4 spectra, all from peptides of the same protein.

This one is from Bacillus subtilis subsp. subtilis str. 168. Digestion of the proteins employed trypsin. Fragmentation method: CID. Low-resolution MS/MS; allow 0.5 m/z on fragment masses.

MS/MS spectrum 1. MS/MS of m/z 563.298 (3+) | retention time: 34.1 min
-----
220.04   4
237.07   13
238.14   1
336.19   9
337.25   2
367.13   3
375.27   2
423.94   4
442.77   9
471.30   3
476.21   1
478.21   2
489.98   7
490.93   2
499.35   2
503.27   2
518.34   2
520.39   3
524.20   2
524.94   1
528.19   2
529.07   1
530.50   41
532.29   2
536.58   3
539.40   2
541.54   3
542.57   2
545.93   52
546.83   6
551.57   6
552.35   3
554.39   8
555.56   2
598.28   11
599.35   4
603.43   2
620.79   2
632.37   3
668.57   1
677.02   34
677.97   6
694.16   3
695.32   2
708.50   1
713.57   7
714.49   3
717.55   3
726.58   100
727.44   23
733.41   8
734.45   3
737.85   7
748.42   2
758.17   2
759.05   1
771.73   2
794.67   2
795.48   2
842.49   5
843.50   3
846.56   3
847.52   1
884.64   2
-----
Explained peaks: 237.07 -> b2, 336.19 -> b3, 423.94 -> y7^2+, 503.27 -> y4, 530.50 -> y13^3+, 545.93 -> y9^2+, 598.28 -> b5, 599.35 -> b5 isotope, 603.43 -> y10^2+, 632.37 -> y5, 677.02 -> y11^2+, 726.58 -> y12^2+, 733.41 -> y6, 734.45 -> y6 isotope, 842.49 -> b7, 843.50 -> b7 isotope, 846.56 -> y7, 847.52 -> y7 isotope
Candidates:
1) VHVFDPFLTEERAK: high, 99%

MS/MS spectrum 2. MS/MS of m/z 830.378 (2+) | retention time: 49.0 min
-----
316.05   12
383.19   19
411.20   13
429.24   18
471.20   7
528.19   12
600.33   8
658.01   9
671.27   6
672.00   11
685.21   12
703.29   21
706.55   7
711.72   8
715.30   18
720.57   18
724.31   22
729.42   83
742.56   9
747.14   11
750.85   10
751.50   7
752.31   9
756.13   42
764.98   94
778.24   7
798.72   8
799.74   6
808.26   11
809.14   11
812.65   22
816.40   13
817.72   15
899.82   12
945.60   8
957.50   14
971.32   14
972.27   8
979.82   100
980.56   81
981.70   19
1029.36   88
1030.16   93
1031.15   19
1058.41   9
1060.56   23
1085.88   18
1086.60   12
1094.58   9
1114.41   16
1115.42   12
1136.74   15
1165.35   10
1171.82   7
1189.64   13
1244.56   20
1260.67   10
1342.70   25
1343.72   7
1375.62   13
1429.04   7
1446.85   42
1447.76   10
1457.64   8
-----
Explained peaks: 383.19 -> b4-17, 471.20 -> b5, 600.33 -> b6, 672.00 -> b12^2+, 703.29 -> y6, 715.30 -> b7, 729.42 -> b13^2+, 764.98 -> b14^2+, 798.72 -> y7-18, 816.40 -> y7, 945.60 -> y8, 957.50 -> b9, 1060.56 -> y9, 1094.58 -> b10, 1171.82 -> y10-18, 1189.64 -> y10, 1260.67 -> y11, 1342.70 -> b12, 1343.72 -> b12 isotope, 1375.62 -> y12, 1446.85 -> y13, 1447.76 -> y13 isotope, 1457.64 -> b13
Candidates:
1) NVADAEDELHTFDAL: high, 99%

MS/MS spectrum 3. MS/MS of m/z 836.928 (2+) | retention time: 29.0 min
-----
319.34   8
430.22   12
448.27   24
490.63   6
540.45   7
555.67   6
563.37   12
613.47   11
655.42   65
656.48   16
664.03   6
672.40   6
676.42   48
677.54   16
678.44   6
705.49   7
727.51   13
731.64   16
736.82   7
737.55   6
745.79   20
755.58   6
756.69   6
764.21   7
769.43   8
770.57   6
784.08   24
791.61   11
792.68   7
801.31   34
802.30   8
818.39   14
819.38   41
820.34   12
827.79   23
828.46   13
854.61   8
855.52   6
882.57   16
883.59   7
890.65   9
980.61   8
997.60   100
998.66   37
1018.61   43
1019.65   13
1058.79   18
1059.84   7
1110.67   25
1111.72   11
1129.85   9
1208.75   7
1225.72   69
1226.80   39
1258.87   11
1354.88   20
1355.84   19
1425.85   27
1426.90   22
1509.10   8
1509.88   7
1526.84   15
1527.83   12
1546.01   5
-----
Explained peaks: 319.34 -> y3, 430.22 -> y4-18, 448.27 -> y4, 540.45 -> b6, 563.37 -> y5, 613.47 -> b12^2+, 655.42 -> b7, 656.48 -> b7 isotope, 676.42 -> y6, 677.54 -> y6 isotope, 769.43 -> b8, 791.61 -> y7, 792.68 -> y7 isotope, 854.61 -> a9, 882.57 -> b9, 883.59 -> b9 isotope, 980.61 -> b10-17, 997.60 -> b10, 998.66 -> b10 isotope, 1018.61 -> y9, 1019.65 -> y9 isotope, 1110.67 -> b11, 1111.72 -> b11 isotope, 1208.75 -> b12-17, 1225.72 -> b12, 1226.80 -> b12 isotope, 1354.88 -> b13, 1355.84 -> b13 isotope, 1425.85 -> b14, 1426.90 -> b14 isotope, 1526.84 -> b15, 1527.83 -> b15 isotope
Candidates:
1) RAGVGVDNIDIDEATK: high, 99%

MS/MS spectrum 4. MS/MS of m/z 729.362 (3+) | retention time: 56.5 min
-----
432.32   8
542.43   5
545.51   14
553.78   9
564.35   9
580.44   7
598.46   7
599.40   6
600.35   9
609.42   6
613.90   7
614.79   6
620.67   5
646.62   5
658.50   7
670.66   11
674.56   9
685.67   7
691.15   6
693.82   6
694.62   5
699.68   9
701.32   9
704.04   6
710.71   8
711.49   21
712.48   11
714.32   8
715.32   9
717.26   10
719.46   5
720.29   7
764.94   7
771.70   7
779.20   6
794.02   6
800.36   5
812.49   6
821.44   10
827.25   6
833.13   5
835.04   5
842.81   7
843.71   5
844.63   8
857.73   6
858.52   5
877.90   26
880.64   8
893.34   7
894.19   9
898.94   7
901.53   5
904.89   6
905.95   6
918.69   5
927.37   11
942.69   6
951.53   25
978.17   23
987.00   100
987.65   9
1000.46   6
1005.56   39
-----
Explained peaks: 432.32 -> y4, 545.51 -> y5, 600.35 -> b6, 658.50 -> y6, 711.49 -> y7-18, 712.48 -> y7-18 isotope, 715.32 -> b7, 764.94 -> b14^2+, 794.02 -> y14^2+, 821.44 -> b15^2+, 844.63 -> y8, 877.90 -> b16^2+, 894.19 -> y16^2+, 951.53 -> y17^2+, 987.00 -> y18^2+, 1005.56 -> b18^2+
Candidates:
1) NVADAEDELHTFDALLVRSA: high, 99%

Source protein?
D-3-phosphoglycerate dehydrogenase (serA, P35136).

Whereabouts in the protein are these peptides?
NVADAEDELHTFDAL (30-44), NVADAEDELHTFDALLVRSA (30-49), RAGVGVDNIDIDEATK (68-83), VHVFDPFLTEERAK (164-177).

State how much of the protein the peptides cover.
Covered residues: 50/525 (10%).